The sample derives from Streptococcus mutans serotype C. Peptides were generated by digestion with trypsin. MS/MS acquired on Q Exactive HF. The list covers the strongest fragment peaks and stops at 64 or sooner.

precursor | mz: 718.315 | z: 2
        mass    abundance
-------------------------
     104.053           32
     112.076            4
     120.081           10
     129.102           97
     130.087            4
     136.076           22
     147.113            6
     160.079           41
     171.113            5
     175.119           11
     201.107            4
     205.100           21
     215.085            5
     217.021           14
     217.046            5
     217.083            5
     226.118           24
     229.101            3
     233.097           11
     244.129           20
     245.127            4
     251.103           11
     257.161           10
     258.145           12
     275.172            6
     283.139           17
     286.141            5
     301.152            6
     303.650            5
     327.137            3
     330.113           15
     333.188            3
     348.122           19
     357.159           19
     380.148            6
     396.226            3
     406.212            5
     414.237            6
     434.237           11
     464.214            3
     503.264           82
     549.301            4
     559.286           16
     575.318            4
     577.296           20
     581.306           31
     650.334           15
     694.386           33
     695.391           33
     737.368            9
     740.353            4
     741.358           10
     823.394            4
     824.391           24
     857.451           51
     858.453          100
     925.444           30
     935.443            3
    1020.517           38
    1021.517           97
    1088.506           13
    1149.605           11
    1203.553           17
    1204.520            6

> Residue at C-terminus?
K, lysine.

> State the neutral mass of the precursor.
(m/z − 1.00728) × 2 = 1434.615 Da.

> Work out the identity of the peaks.
* 147.113 = y1
* 275.172 = y2
* 406.212 = y3
* 503.264 = y4
* 650.334 = y5
* 737.368 = y6
* 824.391 = y7
* 925.444 = y8
* 1088.506 = y9
* 1203.553 = y10
* 233.097 = b2
* 348.122 = b3
* 129.102 = y1-H2O
* 130.087 = y1-NH3
* 257.161 = y2-H2O
* 258.145 = y2-NH3
* 215.085 = b2-H2O
* 330.113 = b3-H2O
* 205.100 = a2
* 357.159 = internal PMQ
* 380.148 = internal TDY
* 104.053 = imm. M
* 120.081 = imm. F
* 136.076 = imm. Y

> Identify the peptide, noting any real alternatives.
- MTDYTSSFPMQK	high, 99%
Probably co-isolated: LGDKYYLFTASR (2+, m/z 717.37): b2 171.113, y1 175.119, b3 286.141, y3 333.188, b4 414.237, y4 434.237, b5 577.296, y5 581.306, y6 694.386, y7 857.451, y8 1020.517